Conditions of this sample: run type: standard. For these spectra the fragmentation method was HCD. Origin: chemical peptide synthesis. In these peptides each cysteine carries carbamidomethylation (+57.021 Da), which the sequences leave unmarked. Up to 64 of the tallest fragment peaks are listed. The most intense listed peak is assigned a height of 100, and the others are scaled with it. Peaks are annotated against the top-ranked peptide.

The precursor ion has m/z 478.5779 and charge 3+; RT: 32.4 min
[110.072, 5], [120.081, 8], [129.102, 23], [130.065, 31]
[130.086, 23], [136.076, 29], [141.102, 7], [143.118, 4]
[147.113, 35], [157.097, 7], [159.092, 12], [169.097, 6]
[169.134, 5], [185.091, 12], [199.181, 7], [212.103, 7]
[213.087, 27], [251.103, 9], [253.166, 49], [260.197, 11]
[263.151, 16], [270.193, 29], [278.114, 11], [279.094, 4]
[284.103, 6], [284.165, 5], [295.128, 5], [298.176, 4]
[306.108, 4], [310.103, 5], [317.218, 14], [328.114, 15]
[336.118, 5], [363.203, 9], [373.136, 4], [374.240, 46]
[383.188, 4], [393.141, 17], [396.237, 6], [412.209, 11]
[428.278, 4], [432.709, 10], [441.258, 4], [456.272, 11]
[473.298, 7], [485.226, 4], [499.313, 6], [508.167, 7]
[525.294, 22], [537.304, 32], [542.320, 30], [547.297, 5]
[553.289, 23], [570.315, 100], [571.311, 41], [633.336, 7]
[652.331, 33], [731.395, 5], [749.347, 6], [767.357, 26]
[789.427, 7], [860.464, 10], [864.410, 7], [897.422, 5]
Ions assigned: 147.113 y1, 260.197 y2, 317.218 y3, 374.240 y4, 537.304 y5, 652.331 y6, 767.357 y7, 864.410 y8, 432.709 y8++, 270.193 b2, 456.272 b3, 570.315 b4, 897.422 b7, 129.102 y1-H2O, 130.086 y1-NH3, 749.347 y7-H2O, 253.166 b2-NH3, 553.289 b4-NH3, 383.188 b6-NH3++, 428.278 a3, 542.320 a4, 185.091 internal PD-CO, 212.103 internal NP, 213.087 internal PD, 278.114 internal YGG, 328.114 internal PDD, 336.118 internal DYG, 393.141 internal DYGG, 136.076 immonium Y, 159.092 immonium W
Best hit: LRWNPDDYGGIK - 0.99
Modified residues: none | Formula: C65H96N18O19 | Precursor error: +1.4 ppm | Backbone bonds with an ion: 10 of 11 | Precursor neutral mass: 1432.712 Da | Residues whose order the peaks leave open: L1-R2